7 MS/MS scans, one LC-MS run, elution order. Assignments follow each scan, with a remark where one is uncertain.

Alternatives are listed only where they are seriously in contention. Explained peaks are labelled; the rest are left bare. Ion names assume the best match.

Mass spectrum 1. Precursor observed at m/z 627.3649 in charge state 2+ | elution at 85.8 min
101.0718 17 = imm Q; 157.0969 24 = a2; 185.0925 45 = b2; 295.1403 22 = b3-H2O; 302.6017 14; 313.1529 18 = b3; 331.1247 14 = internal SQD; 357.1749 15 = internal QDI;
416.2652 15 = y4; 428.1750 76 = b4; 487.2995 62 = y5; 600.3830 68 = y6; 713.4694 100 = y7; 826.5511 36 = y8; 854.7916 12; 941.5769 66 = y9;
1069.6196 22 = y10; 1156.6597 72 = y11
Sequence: PSQDILLAGLAR
Conf.: near certain
Alternative assignments: none
Elemental formula: C55H96N16O17
Precursor mass error: +1.0 ppm
Intensity explained: 96%

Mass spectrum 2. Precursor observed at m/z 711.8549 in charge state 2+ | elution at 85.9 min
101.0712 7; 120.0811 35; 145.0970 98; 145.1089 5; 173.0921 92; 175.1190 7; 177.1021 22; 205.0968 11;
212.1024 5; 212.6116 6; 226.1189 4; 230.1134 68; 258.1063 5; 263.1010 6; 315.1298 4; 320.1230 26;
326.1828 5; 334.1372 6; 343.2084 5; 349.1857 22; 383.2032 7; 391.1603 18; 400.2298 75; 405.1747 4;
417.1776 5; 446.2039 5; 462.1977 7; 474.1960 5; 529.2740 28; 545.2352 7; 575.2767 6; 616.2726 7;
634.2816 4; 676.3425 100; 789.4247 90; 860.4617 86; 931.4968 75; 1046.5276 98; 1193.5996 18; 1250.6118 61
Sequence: unknown

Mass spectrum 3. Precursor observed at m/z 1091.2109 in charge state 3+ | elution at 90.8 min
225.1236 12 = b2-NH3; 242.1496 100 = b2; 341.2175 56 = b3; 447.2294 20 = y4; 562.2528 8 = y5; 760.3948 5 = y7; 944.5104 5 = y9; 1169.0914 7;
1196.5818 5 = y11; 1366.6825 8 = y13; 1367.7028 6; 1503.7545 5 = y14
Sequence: IQVIYSDDPATIDYTAHGIHDAIVVDNTGR with an M+2 precursor
Conf.: very likely
Alternative assignments: none
Elemental formula: C143H221N39O49
Intensity explained: 94%

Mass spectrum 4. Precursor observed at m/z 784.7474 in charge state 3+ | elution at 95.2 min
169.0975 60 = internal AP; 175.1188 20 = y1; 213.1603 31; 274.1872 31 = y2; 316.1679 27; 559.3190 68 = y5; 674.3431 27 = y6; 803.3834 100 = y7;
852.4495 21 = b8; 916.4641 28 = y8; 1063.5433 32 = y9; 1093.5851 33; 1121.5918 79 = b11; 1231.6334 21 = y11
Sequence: GLLDARPEPTAPAFIEN[Deamidated]GVEVR
Conf.: very likely
Alternative assignments: none
Elemental formula: C104H166N28O34
Precursor mass error: +3.5 ppm
Intensity explained: 84%

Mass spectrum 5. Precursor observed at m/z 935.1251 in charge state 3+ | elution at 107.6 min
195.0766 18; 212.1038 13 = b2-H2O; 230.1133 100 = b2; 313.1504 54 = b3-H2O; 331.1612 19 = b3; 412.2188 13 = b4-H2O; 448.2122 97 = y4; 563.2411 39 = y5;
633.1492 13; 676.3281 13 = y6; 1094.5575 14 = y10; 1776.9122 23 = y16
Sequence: TQTVFMGDFPLQTDKGTFIIN[Deamidated]GSER
Conf.: very likely
Alternative assignments: none
Elemental formula: C124H191N31O41S
Precursor mass error: +0.0 ppm
Intensity explained: 93%

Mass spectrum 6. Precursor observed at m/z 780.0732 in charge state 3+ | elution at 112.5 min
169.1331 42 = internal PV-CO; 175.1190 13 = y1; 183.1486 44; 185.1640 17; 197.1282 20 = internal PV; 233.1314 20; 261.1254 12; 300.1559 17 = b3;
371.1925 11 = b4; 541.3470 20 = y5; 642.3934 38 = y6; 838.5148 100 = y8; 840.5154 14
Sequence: ALDALEGSWAIGDEAPVTGPIVR with an M+1 precursor
Conf.: very likely
Alternative assignments: none
Elemental formula: C104H165N27O34
Intensity explained: 71%

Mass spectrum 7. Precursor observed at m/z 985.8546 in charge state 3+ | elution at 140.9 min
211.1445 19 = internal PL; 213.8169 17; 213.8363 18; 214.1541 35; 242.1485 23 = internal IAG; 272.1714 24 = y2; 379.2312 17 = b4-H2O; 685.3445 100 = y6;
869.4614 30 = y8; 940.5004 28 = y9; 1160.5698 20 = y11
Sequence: SVPLIAGAESVTIAADDLAGYAALPC[Carbamidomethyl]GVPR with an M+1 precursor
Conf.: toss-up
Alternative assignments: none

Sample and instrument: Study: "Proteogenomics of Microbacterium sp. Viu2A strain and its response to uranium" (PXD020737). In terms of species, the sample is from Microbacterium sp. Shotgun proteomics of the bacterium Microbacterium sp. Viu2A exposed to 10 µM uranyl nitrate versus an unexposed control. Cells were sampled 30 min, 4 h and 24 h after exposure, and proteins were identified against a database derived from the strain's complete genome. enzyme=trypsin. MS/MS acquired on Q Exactive HF.